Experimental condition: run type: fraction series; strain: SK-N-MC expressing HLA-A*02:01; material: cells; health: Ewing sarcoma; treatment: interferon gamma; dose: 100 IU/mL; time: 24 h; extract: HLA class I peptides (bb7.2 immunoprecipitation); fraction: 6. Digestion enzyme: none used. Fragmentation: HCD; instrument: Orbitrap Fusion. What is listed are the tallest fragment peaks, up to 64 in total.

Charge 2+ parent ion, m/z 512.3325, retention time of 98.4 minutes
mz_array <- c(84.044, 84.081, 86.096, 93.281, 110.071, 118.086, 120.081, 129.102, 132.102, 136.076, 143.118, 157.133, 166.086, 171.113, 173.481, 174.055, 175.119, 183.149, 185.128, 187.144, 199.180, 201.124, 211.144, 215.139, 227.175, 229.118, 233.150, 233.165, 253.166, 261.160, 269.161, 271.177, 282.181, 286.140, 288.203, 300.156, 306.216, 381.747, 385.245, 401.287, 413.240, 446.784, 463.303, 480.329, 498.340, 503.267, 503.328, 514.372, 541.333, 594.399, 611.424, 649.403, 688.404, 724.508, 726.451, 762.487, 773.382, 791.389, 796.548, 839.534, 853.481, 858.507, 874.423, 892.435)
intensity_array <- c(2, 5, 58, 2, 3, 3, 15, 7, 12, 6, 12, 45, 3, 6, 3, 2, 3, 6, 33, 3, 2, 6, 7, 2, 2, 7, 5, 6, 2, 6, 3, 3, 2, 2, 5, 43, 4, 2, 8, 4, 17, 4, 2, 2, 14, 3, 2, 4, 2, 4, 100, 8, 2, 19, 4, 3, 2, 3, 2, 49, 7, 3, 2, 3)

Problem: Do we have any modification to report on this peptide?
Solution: No, nothing to report.

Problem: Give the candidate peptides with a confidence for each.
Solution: ALDLPLLRI - 0.99

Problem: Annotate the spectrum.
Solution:
132.102	y1
288.203	y2
401.287	y3
514.372	y4
611.424	y5
306.216	y5++
724.508	y6
839.534	y7
185.128	b2
300.156	b3
413.240	b4
446.784	b8++
271.177	y2-NH3
594.399	y5-NH3
157.133	a2
385.245	a4
503.328	precursor-H2O++
183.149	internal LP-CO
199.180	internal LL-CO
201.124	internal LD-CO
211.144	internal LP
227.175	internal LL
229.118	internal LD
480.329	internal PLLR
86.096	imm. L/I

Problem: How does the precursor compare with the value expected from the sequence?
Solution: Taking 512.3317 as the calculated m/z, the error equals +1.6 ppm.

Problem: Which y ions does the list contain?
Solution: y1, y2, y3, y4, y5, y6 and y7.